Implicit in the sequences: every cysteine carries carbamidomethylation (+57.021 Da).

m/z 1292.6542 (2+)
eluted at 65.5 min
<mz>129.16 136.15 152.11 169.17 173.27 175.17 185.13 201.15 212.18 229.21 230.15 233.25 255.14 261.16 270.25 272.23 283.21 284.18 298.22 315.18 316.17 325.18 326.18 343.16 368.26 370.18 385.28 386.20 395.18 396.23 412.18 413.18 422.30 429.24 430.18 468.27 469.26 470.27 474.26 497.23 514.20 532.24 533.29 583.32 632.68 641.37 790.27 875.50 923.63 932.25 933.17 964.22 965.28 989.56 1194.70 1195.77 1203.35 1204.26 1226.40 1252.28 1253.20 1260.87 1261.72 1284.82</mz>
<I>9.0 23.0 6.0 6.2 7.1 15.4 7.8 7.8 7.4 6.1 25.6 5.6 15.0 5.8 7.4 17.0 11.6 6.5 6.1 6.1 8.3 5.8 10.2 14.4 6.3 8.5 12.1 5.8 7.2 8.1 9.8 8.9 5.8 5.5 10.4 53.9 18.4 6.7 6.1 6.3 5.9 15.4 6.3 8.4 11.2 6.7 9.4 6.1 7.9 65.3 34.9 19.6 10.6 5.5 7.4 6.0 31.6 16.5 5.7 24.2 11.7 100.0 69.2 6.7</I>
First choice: DNISLDLGNNAEAVILREDM[Oxidation]LPR
Match probability: 0.90
Formula: C108H182N32O39S
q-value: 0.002
Protein match: Transcription termination/antitermination protein NusA (nusA, P0AFF8)
Organism: Escherichia coli
Peak labels:
  175.17 y1
  212.18 b2-H2O
  230.15 b2
  255.14 y2-NH3
  272.23 y2
  315.18 a3
  325.18 b3-H2O
  326.18 b3-NH3
  343.16 b3
  368.26 y3-NH3
  385.28 y3
  412.18 b4-H2O
  430.18 b4
  514.20 y4-H2O
  532.24 y4
  533.29 y4 13C
  641.37 b6-NH3
  964.22 y17(2+)

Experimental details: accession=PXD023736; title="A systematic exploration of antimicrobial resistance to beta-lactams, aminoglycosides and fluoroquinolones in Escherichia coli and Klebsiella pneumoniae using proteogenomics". Sample species: Escherichia coli. The sample: material: cell pellet; medium: Mueller-Hinton II broth; time: overnight culture. Peptides were produced with trypsin as the protease. The instrument was Orbitrap Fusion Lumos, and the fragmentation method was HCD. Fragment masses are of low resolution, good to about 0.5 m/z.